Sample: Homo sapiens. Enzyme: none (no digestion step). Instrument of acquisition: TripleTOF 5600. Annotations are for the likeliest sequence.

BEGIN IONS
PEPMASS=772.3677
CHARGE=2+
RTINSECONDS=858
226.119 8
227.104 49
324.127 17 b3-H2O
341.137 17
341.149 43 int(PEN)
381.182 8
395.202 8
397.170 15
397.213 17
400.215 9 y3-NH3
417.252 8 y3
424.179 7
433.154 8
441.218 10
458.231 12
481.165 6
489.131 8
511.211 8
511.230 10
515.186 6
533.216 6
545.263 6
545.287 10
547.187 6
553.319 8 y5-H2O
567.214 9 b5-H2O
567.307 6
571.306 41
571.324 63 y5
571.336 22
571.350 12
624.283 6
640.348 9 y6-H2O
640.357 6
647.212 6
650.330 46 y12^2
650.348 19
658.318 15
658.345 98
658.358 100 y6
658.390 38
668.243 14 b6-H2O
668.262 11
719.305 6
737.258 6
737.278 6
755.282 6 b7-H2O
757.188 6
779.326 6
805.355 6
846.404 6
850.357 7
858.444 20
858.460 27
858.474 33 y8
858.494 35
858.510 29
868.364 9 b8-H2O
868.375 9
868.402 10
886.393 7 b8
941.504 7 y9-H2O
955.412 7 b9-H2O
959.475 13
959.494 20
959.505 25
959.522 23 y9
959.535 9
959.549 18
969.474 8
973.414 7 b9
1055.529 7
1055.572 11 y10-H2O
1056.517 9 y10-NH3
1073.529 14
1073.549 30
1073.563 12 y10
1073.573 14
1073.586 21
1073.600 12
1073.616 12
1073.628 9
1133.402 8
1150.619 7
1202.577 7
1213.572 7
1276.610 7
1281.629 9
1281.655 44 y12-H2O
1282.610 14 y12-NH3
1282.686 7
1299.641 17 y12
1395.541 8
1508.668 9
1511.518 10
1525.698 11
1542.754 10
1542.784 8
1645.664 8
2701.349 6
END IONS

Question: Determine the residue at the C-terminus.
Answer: Leucine or isoleucine, i.e. L/I.

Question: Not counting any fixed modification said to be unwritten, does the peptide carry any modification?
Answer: None.

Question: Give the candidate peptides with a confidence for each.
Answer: EDPENTSISPGREL (prob. 99%)

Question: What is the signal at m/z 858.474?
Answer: That peak, m/z 858.474, is y8: the last 8 residues (SISPGREL), charge 1+.

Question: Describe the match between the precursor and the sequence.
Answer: Taking 772.3654 as the calculated m/z, the error equals +3.0 ppm.

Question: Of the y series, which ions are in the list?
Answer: y3, y5, y6, y8, y9, y10 and y12.

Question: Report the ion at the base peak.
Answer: It is y6 at m/z 658.358: the last 6 residues (SPGREL), charge 1+.